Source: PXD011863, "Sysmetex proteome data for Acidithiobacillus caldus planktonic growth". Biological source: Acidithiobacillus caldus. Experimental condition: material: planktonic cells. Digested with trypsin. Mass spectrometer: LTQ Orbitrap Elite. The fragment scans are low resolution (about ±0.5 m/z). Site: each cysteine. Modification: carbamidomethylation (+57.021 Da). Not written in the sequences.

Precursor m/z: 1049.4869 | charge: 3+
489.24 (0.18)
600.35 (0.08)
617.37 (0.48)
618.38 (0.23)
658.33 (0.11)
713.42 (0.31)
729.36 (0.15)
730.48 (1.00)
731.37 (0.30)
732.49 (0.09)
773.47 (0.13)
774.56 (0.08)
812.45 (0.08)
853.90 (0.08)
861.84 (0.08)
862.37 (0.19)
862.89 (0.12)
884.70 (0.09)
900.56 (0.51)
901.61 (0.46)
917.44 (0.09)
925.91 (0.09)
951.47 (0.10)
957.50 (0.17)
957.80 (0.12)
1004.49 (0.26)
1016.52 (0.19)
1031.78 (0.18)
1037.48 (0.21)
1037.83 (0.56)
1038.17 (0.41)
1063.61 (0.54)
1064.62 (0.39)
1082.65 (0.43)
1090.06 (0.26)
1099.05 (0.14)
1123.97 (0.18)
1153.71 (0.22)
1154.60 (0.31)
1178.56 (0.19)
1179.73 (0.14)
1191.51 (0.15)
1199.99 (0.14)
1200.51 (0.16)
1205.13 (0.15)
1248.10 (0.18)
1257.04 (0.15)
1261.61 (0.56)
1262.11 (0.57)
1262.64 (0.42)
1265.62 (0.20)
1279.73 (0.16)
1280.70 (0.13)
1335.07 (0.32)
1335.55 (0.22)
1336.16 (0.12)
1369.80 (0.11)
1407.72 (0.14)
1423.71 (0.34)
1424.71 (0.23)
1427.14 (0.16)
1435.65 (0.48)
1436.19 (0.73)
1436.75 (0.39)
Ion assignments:
489.24: y_4
600.35: y_5-NH3
617.37: y_5
618.38: y_5 isotope
713.42: y_6-NH3
730.48: y_6
731.37: y_6 isotope
862.37: b_15^2
900.56: y_8
957.50: y_26^3
1063.61: y_9
1064.62: y_9 isotope
1090.06: y_20^2
1123.97: b_20^2
1178.56: y_10
1179.73: y_10 isotope
1199.99: b_22-H2O^2
1261.61: y_23^2
1265.62: b_23^2
1279.73: y_11
1280.70: y_11 isotope
1335.07: y_24^2
1423.71: y_13
1424.71: y_13 isotope
1435.65: y_26^2
Potential peptides:
  FESNFNTQATN[-17.0265]RNTDGSTDYGILQINSR: 0.20
  FESNFNTQATNRN[-17.0265]TDGSTDYGILQINSR: 0.20
The fragments leave the site open.
Precursor neutral mass: 3145.439 Da